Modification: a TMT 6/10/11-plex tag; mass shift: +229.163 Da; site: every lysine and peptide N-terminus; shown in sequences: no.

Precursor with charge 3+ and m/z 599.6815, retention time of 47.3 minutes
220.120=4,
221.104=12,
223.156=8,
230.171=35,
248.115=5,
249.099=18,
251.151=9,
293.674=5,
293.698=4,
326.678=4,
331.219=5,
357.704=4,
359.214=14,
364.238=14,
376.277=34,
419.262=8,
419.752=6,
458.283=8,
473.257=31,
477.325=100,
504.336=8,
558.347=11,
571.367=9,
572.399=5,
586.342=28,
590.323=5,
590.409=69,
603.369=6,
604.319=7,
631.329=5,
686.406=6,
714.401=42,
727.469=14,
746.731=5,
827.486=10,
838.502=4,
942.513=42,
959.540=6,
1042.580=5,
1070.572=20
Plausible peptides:
- ENLQLDQHLTK (confident)
Formula: C73[13C]8H135N19[15N]2O24
Precursor error: +1.6 ppm
Matched intensity: 83%
Bond coverage: 10 of 10
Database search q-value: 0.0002
Order not fixed by the main ion series: none
Fragment assignments:
- 223.16: HL-CO internal
- 230.17: intact tag
- 251.15: HL internal
- 331.22: a1
- 359.21: b1
- 364.24: y4 2+
- 376.28: y1
- 419.26: y5-H2O 2+
- 419.75: y5-NH3 2+
- 473.26: b2
- 477.33: y2
- 558.35: a3
- 572.40: y3-H2O
- 586.34: b3
- 590.41: y3
- 604.32: b8 2+
- 686.41: a4
- 714.40: b4
- 727.47: y4
- 827.49: b5
- 838.50: y5-NH3
- 942.51: b6
- 1042.58: a7
- 1070.57: b7

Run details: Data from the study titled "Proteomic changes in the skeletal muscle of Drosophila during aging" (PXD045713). Biological source: Drosophila melanogaster. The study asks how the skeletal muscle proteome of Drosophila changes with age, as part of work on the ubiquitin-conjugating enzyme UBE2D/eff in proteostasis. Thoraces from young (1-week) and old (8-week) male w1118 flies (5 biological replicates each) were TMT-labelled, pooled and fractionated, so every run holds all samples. Experimental condition: run type: fraction series; strain: w1118; material: thorax (skeletal muscle), male; mixed conditions: age 1 week and 8 weeks; fraction: 15. The sample was digested using trypsin. Instrument: Orbitrap Fusion; fragmentation: HCD.